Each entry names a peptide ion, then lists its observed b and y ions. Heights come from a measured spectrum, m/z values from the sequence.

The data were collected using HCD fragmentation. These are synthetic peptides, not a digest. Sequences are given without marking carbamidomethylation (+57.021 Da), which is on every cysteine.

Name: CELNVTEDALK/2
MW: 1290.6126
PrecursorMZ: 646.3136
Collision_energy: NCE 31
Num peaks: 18
147.113 229 y1
260.197 18 y2
288.155 5 y5^2
290.081 155 b2
331.234 40 y3
403.165 23 b3
445.235 31 y8^2
446.261 30 y4
501.777 7 y9^2
517.208 16 b4
575.304 29 y5
616.276 10 b5
676.351 75 y6
775.420 162 y7
846.366 1 b7
889.463 557 y8
1002.547 999 y9
1131.589 17 y10

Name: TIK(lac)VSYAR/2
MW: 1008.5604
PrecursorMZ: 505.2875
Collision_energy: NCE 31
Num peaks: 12
175.119 202 y1
215.139 174 b2
246.156 28 y2
398.222 134 y6^2
409.219 37 y3
415.255 106 b3
454.764 42 y7^2
496.251 523 y4
514.324 7 b4
595.320 642 y5
795.436 999 y6
908.520 15 y7

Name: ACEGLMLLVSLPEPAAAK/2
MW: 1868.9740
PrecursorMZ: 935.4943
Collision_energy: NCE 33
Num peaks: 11
147.113 999 y1
218.150 190 y2
361.118 342 b3
457.277 864 y5
683.372 723 y7
796.456 361 y8
883.488 619 y9
982.557 298 y10
1074.532 799 b10
1095.641 213 y11
1339.765 250 y13

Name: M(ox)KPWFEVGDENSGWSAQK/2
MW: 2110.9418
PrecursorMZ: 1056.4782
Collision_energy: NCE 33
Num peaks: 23
147.113 270 y1
275.171 256 y2
276.138 685 b2
346.208 361 y3
433.241 785 y4
559.270 78 b4
561.247 122 y10^2
619.320 199 y5
676.341 312 y6
706.338 78 b5
763.373 264 y7
877.416 212 y8
918.913 253 y16^2
934.449 73 b7
1006.459 379 y9
1121.486 238 y10
1178.507 999 y11
1277.576 617 y12
1406.618 341 y13
1553.687 395 y14
1739.766 74 y15
1836.819 419 y16
1837.785 326 b16

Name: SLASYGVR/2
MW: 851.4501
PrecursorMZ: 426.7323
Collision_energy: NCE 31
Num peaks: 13
175.119 170 y1
201.123 481 b2
247.640 3 y4^2
272.160 61 b3
274.187 15 y2
291.156 29 y5^2
326.674 11 y6^2
331.209 81 y3
359.193 4 b4
494.272 136 y4
581.304 368 y5
652.341 999 y6
765.425 11 y7

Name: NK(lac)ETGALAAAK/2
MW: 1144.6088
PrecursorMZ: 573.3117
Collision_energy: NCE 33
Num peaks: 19
147.113 166 y1
218.150 169 y2
289.187 244 y3
315.166 832 b2
360.224 268 y4
393.703 7 b7^2
429.222 11 b8^2
444.209 207 b3
473.308 141 y5
516.290 84 y10^2
544.345 86 y6
545.257 21 b4
601.367 314 y7
673.315 28 b6
702.414 763 y8
786.399 27 b7
831.457 999 y9
857.436 20 b8
1031.573 38 y10

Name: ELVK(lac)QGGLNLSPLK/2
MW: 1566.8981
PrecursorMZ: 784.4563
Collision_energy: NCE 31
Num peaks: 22
147.113 279 y1
243.134 850 b2
260.197 9 y2
342.202 106 b3
357.250 665 y3
444.282 409 y4
449.256 3 b8^2
542.318 110 b4
557.366 88 y5
613.859 118 y11^2
663.393 15 y12^2
671.409 187 y6
719.935 20 y13^2
727.398 22 b6
784.420 915 b7
841.514 156 y8
898.536 999 y9
1026.594 440 y10
1124.631 11 b10
1211.663 4 b11
1226.710 273 y11
1325.779 52 y12

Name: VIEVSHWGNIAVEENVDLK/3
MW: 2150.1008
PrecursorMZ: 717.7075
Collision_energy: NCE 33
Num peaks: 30
147.113 483 y1
213.160 468 b2
260.197 737 y2
342.202 136 b3
375.224 335 y3
473.248 32 y8^2
474.292 98 y4
511.756 116 b9^2
568.298 27 b10^2
588.335 540 y5
665.362 79 b6
717.378 462 y6
717.872 67 b13^2
812.410 61 y14^2
846.420 637 y7
851.441 146 b7
855.926 32 y15^2
908.462 114 b8
945.489 905 y8
969.981 191 y17^2
1016.526 609 y9
1022.505 999 b9
1026.523 77 y18^2
1129.610 52 y10
1135.589 212 b10
1206.627 311 b11
1243.653 35 y11
1300.674 147 y12
1305.695 38 b12
1486.754 100 y13

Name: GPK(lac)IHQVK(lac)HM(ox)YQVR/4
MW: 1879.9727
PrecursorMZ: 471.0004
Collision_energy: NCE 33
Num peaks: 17
155.081 250 b2
175.119 766 y1
274.187 200 y2
303.174 197 b5^2
355.198 453 b3
390.552 106 b9^3
402.246 476 y3
425.205 169 y6^2
471.907 165 y10^3
516.795 100 b8^2
525.263 164 y7^2
565.309 999 y4
576.307 176 y12^3
712.345 184 y5
832.468 98 b7
849.404 106 y6
1032.584 135 b8

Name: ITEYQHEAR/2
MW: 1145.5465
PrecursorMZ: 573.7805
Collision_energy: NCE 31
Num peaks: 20
175.119 245 y1
215.139 406 b2
246.156 338 y2
256.632 53 y4^2
320.662 30 y5^2
344.182 123 b3
375.199 206 y3
402.193 185 y6^2
451.206 6 b7^2
466.715 282 y7^2
507.245 16 b4
512.258 666 y4
517.239 999 y8^2
635.304 13 b5
640.316 498 y5
772.362 61 b6
803.379 632 y6
932.422 836 y7
972.442 44 b8
1033.470 488 y8

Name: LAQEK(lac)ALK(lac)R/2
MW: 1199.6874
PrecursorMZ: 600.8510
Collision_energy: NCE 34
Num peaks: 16
175.119 611 y1
185.128 243 b2
313.187 255 b3
375.235 377 y2
380.240 88 y5^2
442.230 62 b4
488.319 454 y3
508.790 81 y7^2
544.309 30 y8^2
559.356 999 y4
642.346 34 b5
713.383 35 b6
759.472 787 y5
888.515 973 y6
1016.573 566 y7
1087.611 316 y8

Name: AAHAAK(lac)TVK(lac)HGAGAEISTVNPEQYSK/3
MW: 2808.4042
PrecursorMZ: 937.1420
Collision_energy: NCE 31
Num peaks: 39
147.113 293 y1
234.145 132 y2
263.137 57 y4^2
280.140 220 b3
351.178 74 b4
397.208 780 y3
525.267 10 y4
533.264 38 y9^2
580.315 193 b10^2
608.825 107 b11^2
622.331 33 b6
633.322 135 y11^2
672.855 43 b13^2
708.373 52 b14^2
723.378 81 b7
733.362 36 y13^2
751.362 177 y6
761.873 54 y14^2
772.894 182 b15^2
822.447 40 b8
829.436 349 b16^2
865.405 230 y7
872.952 92 b17^2
894.432 999 y17^2
964.473 37 y8
1022.563 99 b9
1094.548 46 y20^2
1152.553 274 y10
1159.622 21 b10
1216.643 34 b11
1265.637 121 y11
1265.643 121 y23^2
1369.691 11 y25^2
1415.739 62 b14
1465.717 10 y13
1522.738 54 y14
1593.776 15 y15
1650.797 93 y16
1657.866 31 b16

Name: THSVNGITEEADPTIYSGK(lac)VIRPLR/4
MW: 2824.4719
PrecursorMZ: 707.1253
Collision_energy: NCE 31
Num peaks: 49
175.119 98 y1
181.124 1 y4^3
239.114 73 b2
271.182 2 y4^2
288.203 31 y2
298.643 15 b6^2
326.146 21 b3
327.724 1 y5^2
355.185 35 b7^2
377.258 4 y6^2
385.256 33 y3
405.709 55 b8^2
425.214 32 b4
470.230 3 b9^2
505.827 31 y8^2
524.647 80 y13^3
534.751 29 b10^2
539.257 19 b5
541.357 7 y4
549.343 46 y9^2
570.270 21 b11^2
596.279 142 b6
627.784 2 b12^2
630.875 259 y10^2
654.441 1 y5
676.310 2 b13^2
687.417 139 y11^2
709.363 242 b7
737.941 160 y12^2
783.376 1 b15^2
786.467 999 y13^2
810.410 63 b8
843.981 233 y14^2
864.907 4 b16^2
879.499 153 y15^2
884.461 7 b24^3
936.934 2 b18^2
939.453 60 b9
944.020 159 y16^2
953.625 2 y7
1008.542 59 y17^2
1010.647 6 y8
1059.066 37 y18^2
1068.496 38 b10
1097.679 2 y9
1139.533 12 b11
1254.560 42 b12
1260.742 10 y10
1373.826 1 y11